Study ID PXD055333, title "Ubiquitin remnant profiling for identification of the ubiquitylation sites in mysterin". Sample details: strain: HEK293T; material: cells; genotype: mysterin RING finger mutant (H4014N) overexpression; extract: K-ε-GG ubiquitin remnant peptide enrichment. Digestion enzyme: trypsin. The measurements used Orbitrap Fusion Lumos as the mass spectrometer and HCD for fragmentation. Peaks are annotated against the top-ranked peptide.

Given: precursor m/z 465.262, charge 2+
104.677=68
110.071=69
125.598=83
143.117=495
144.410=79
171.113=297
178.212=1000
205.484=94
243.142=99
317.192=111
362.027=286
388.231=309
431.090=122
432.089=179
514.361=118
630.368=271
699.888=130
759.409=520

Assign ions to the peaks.
317.192 y3+, 388.231 y4+, 630.368 y5+, 759.409 y6+, 171.113 b2+, 143.117 a2+

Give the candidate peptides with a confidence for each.
#1 AVEK[GG]AAAR [99%]

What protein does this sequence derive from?
Death domain-associated protein 6 (DAXX, Q9UER7), residues 292 to 299.